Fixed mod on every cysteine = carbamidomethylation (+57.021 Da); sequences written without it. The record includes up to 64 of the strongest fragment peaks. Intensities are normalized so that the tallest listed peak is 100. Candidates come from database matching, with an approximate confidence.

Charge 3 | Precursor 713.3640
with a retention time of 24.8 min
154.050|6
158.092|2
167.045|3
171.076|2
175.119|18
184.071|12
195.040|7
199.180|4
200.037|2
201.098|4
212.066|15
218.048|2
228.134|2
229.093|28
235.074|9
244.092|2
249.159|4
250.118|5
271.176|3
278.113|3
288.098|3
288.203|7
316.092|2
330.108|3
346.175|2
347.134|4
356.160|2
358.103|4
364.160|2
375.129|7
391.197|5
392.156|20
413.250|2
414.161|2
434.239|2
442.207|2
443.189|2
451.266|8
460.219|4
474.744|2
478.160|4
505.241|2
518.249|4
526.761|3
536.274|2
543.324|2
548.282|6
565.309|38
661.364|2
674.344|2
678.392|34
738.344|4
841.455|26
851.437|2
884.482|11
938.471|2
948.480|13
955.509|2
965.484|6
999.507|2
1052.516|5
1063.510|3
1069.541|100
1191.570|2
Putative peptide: FADSHLGHVFSDGPKPTGLR, 60%
Precursor neutral mass: 2137.070 Da
What each peak is: 1069.541 (parent++), 175.119 (y1+), 288.203 (y2+), 271.176 (y2-NH3+), 543.324 (y5+), 413.250 (y8++), 158.092 (y1-NH3+)
Likely co-fragmented peptide: SM[+15.9949]QDPISDM[+15.9949]LTR (2+, m/z 713.32): 235.074 (b2+), 478.160 (b4+), 738.344 (y6+), 948.480 (y8+), 1063.510 (y9+), 1191.570 (y10+)

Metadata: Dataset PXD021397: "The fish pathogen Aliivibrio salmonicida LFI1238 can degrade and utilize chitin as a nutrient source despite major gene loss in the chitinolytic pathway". Species of origin: Aliivibrio salmonicida LFI1238. Sample details: strain: LFI1238; medium: minimal medium with 1% beta-chitin as sole carbon source; time: mid-exponential phase. The protease used was trypsin. MS2 spectra: HCD, acquired on Q Exactive.